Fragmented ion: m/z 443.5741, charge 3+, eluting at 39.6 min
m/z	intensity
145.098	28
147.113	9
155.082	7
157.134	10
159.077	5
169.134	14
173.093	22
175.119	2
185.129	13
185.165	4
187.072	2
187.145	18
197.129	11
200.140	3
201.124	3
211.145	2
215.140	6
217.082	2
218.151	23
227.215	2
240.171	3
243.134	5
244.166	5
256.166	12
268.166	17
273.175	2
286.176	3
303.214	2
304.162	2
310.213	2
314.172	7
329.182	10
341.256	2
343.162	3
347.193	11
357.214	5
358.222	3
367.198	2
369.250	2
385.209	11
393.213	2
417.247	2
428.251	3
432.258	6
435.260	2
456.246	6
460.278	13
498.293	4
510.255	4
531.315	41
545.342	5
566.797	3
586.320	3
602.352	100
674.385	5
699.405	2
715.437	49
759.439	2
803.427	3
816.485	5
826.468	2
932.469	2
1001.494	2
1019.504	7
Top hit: PVLSEEEIERK - very high, 99%
PTMs: none | Explained intensity: 16% | Bond coverage: 9 of 10 | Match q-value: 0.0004 | Residues whose order the peaks leave open: P1-V2
Assignments:
147.113	y1
169.134	a2
197.129	b2
273.175	y4++
303.214	y2
310.213	b3
329.182	y5-NH3++
393.213	y6-H2O++
432.258	y3
510.255	y8++
545.342	y4
566.797	y9++
674.385	y5
803.427	y6
932.469	y7
1001.494	y8-H2O
1019.504	y8

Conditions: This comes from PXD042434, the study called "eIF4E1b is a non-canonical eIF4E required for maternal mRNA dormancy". The specimen is from Danio rerio. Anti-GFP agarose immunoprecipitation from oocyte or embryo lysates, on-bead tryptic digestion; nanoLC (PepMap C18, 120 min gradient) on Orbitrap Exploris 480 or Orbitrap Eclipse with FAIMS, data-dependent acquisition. Digestion enzyme: trypsin. Fragmentation: HCD.